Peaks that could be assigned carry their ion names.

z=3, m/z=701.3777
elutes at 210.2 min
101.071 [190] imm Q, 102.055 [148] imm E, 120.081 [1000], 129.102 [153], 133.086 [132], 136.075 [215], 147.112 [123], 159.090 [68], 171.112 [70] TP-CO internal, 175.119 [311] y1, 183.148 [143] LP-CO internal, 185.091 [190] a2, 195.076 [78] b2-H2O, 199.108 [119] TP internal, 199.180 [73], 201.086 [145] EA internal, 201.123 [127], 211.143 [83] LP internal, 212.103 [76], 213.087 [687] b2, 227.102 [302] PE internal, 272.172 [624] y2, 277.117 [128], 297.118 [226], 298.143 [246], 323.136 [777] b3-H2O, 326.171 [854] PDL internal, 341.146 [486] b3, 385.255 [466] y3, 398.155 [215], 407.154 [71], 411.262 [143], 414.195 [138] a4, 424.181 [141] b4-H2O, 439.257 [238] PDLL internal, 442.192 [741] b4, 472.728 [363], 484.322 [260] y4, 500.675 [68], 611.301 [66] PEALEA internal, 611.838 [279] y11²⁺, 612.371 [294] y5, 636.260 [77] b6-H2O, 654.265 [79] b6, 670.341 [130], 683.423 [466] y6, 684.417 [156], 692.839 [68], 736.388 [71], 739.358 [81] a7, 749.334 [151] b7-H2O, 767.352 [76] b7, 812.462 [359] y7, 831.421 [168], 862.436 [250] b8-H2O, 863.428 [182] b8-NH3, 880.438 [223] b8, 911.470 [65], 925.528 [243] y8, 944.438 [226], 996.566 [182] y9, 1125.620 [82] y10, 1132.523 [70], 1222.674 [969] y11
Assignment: [Gln->pyro-Glu]-QTQTPDLLPEALEAQVLPR (confidence 99%)
Chemical formula: C93H152N24O31
Theoretical neutral mass: 2101.1055 Da
Precursor mass error: +2.7 ppm
Protein: Cip1-interacting zinc finger protein (CIZ1, Q9ULV3)
Neutral mass: 2101.111 Da
Order not shown by the fragments: Q1-T2, P5-D6

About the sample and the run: The specimen is from Homo sapiens. The digestion used trypsin. Dissociation method: HCD.